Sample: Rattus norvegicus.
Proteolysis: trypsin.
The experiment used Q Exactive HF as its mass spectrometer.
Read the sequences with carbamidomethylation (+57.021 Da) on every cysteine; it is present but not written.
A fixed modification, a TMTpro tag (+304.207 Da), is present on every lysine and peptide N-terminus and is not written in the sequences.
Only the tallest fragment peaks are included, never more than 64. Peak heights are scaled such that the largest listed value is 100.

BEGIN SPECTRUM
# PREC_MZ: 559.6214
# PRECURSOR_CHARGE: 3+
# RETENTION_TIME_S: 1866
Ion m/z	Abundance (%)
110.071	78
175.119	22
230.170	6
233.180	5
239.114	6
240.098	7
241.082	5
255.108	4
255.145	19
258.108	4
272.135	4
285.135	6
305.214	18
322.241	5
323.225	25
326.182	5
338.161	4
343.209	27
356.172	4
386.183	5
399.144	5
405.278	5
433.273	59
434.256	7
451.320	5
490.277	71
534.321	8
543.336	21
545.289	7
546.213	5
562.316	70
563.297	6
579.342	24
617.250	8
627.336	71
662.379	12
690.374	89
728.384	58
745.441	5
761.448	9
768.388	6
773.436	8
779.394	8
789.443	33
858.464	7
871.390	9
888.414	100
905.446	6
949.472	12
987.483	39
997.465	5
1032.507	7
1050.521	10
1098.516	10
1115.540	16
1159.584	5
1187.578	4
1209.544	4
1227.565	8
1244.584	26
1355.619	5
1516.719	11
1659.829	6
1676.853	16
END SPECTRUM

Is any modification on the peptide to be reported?
Nope.

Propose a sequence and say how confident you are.
QEQVCTHFAPR [very strong]

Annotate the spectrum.
y(1) 175.119
y(3) 343.209
y(4) 490.277
y(5) 627.336
y(6) 728.384
y(7) 888.414
y(8) 987.483
y(9) 1115.540
y(10) 1244.584
b(1) 433.273
b(2) 562.316
b(3) 690.374
b(4) 789.443
b(5) 949.472
b(6) 1050.521
b(7) 1187.578
y(2)-NH3 255.145
y(3)-NH3 326.182
y(7)-NH3 871.390
y(9)-NH3 1098.516
y(10)-NH3 1227.565
b(2)-NH3 545.289
b(6)-H2O 1032.507
a(1) 405.278
a(2) 534.321
a(3) 662.379
a(4) 761.448
a(7) 1159.584
precursor 1676.853
int TH 239.114
int EQ-H2O 240.098
int EQ 258.108
int HF 285.135
int HFA 356.172
int THF 386.183
int CTH 399.144
int CTHF 546.213
Imm-H 110.071
whole tag 305.214

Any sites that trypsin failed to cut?
Zero missed sites.

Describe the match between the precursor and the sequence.
Taking 559.6214 as the calculated m/z, the error equals -0.1 ppm.